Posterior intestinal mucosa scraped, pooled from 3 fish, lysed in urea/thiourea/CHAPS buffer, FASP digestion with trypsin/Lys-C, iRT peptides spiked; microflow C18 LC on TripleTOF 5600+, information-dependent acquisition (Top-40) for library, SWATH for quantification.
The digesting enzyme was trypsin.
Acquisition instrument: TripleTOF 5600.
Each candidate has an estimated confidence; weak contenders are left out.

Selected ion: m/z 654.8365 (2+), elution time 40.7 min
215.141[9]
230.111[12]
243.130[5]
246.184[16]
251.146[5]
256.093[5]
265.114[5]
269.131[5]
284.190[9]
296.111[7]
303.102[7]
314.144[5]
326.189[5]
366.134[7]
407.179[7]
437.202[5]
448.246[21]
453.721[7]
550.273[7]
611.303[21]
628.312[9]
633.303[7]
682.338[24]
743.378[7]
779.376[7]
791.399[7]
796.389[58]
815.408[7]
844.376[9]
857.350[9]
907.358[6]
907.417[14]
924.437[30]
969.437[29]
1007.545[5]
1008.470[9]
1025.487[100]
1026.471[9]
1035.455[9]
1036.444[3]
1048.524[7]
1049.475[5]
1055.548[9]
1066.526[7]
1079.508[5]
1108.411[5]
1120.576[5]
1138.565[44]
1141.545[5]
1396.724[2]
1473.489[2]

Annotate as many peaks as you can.
- 215.14: internal IT
- 230.11: internal TQ
- 246.18: y2+
- 314.14: internal QNA
- 448.25: y4+
- 453.72: y8-H2O++
- 611.30: y5+
- 682.34: y6+
- 796.39: y7+
- 907.42: y8-NH3+
- 924.44: y8+
- 1008.47: y9-NH3+
- 1025.49: y9+
- 1120.58: y10-H2O+
- 1138.57: y10+

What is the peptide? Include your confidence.
GIITQNAYSDVK - fairly confident

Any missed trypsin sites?
No.

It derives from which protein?
Apoptosis-associated speck-like protein containing a CARD (ASC, C1BFI3), residues 141 to 152.

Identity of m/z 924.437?
m/z 924.437 represents y8+, namely the last 8 residues (QNAYSDVK), charge 1+.